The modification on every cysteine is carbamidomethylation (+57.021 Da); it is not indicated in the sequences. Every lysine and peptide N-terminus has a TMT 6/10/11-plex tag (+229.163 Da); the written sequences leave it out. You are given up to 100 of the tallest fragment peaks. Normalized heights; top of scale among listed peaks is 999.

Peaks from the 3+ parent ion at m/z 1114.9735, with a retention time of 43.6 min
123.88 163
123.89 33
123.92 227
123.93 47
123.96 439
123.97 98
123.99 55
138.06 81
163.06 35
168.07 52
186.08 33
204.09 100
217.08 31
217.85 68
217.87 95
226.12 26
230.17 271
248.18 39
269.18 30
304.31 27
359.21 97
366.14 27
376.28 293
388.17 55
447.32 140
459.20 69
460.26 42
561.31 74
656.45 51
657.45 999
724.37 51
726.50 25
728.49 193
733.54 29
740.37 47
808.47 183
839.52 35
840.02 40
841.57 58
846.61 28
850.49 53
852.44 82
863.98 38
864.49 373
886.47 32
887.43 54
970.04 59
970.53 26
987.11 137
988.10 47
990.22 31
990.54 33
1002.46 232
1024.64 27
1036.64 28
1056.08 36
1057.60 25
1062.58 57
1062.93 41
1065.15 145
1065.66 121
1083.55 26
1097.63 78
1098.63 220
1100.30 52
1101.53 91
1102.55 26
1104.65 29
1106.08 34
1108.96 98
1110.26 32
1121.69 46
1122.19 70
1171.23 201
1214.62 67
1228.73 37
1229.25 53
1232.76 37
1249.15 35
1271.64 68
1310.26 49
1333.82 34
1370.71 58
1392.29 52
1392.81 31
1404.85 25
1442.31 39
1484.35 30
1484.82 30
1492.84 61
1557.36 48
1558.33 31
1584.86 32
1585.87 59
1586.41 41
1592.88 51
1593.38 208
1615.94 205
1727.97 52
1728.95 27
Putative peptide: ETTYYDVLGVKPNATQEELKK (0.99)
Modifications: only the fixed ones; Chemical formula: C140[13C]16H252N30[15N]4O45; Mass error: +2.8 ppm; Share of listed intensity explained: 40%; Backbone bonds with an ion: 17 of 20; Protein match: DnaJ homolog subfamily A member 1 (Dnaja1, P63036); Organism: Rattus norvegicus; Precursor neutral mass: 3341.899 Da; Order not shown by the fragments: P12-N13, Q16-E18
Fragment assignments:
m/z 230.17: intact tag
m/z 359.21: b1
m/z 376.28: y1
m/z 460.26: b2
m/z 561.31: b3
m/z 724.37: b4
m/z 733.54: y2
m/z 808.47: y10 2+
m/z 846.61: y3
m/z 864.49: b11 2+
m/z 887.43: b5
m/z 970.04: b13 2+
m/z 987.11: y11 2+
m/z 1002.46: b6
m/z 1036.64: y12 2+
m/z 1056.08: b15 2+
m/z 1065.15: y13 2+
m/z 1101.53: b7
m/z 1108.96: prec-H2O 3+
m/z 1121.69: y14 2+
m/z 1122.19: y14 2+ isotope
m/z 1171.23: y15 2+
m/z 1214.62: b8
m/z 1228.73: y16 2+
m/z 1232.76: y6
m/z 1249.15: b18 2+
m/z 1271.64: b9
m/z 1310.26: y17 2+
m/z 1333.82: y7
m/z 1370.71: b10
m/z 1404.85: y8
m/z 1442.31: y19 2+
m/z 1484.35: y20-NH3 2+
m/z 1492.84: y20 2+
m/z 1615.94: y10
m/z 1727.97: b11

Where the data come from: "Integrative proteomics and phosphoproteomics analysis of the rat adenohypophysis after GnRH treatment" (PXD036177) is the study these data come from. The sample was prepared from Rattus norvegicus. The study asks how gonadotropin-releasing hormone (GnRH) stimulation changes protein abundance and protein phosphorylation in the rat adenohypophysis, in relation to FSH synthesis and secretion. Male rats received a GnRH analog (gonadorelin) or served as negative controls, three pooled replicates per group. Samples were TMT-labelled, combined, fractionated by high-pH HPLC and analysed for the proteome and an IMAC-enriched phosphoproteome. The sample: material: adenohypophysis; multiplexed conditions: negative control and GnRH (gonadorelin) treated. Peptides were generated by digestion with trypsin. Measured on Q Exactive HF (HCD).